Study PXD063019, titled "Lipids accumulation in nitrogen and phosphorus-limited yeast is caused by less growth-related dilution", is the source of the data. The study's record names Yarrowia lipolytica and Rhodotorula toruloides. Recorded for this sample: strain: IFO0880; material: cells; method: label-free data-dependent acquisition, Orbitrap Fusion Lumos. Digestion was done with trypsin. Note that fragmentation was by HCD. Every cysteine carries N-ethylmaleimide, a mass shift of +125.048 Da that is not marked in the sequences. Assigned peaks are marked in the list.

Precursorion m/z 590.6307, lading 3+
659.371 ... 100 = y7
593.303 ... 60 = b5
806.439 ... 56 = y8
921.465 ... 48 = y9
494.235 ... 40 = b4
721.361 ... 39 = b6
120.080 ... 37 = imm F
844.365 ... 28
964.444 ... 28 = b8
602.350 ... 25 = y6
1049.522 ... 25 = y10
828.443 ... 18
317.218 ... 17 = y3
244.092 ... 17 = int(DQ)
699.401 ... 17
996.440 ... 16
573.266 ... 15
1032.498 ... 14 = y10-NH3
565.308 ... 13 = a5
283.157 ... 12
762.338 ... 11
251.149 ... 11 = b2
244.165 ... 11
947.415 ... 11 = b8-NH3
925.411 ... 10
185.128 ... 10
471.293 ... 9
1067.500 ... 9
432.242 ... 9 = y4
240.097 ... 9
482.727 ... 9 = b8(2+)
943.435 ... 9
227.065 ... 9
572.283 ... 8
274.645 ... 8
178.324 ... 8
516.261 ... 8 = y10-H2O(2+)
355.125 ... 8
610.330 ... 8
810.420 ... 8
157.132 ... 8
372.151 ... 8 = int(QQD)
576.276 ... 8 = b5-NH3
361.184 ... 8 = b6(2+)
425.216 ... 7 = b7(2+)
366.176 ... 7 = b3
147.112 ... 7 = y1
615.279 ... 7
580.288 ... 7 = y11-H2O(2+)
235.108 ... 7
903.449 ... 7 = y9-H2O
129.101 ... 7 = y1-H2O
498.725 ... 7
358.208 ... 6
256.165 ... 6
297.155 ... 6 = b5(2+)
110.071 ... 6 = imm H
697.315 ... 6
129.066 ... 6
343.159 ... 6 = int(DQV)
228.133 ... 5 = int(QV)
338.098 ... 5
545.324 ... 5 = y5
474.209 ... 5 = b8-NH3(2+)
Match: LHDQVQQDFGGLDGLK (confidence 0.99)
PTMs: none
Theoretical neutral mass: 1768.8744 Da
Mass error: -2.3 ppm
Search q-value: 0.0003
Order not shown by the fragments: L1-H2, G14-L15